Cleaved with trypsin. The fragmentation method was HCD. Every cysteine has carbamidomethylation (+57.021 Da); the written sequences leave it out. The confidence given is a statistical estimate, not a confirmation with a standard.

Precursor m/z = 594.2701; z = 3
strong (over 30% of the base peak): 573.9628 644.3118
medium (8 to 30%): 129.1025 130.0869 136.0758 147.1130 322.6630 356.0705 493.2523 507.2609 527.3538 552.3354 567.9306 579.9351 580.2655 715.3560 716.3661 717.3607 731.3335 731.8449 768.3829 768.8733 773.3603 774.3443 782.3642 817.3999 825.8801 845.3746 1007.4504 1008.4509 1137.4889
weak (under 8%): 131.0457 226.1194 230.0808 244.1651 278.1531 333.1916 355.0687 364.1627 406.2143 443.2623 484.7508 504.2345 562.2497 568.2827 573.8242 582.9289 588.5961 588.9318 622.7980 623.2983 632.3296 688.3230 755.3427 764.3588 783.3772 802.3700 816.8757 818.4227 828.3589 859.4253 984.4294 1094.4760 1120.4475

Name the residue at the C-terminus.
It is lysine (K).

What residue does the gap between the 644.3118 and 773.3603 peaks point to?
The observed gap, 129.0485, agrees with the residue mass of glutamate (E), 129.0426.

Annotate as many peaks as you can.
147.11 y(1) +K, 278.15 y(2) +M, 406.21 y(3) +Q, 507.26 y(4) +T, 644.31 y(5) +H, 322.66 y(5)++, 773.36 y(6) +E, 1007.45 y(8) +AY, 504.23 y(8)++, 688.32 y(11)++ +RPD, 731.84 y(12)++ +S, 782.36 y(13)++ +T, 825.88 y(14)++ +S, 131.05 b(1) +(+43.01)-S, 562.25 b(5), 774.34 b(7) +PD, 845.37 b(8) +A, 1008.45 b(9) +Y, 1137.49 b(10) +E, 129.10 y(1)-H2O, 130.09 y(1)-NH3, 755.34 y(6)-H2O, 816.88 y(14)-H2O++, 828.36 b(8)-NH3, 1120.45 b(10)-NH3, 588.60 prec-NH3+++, 136.08 imm. Y, 588.93 prec-NH3+++ 13C

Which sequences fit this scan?
(+43.01)-SSTSRPDAYEHTQMK
P(correct): 0.99

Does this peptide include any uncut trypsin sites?
No.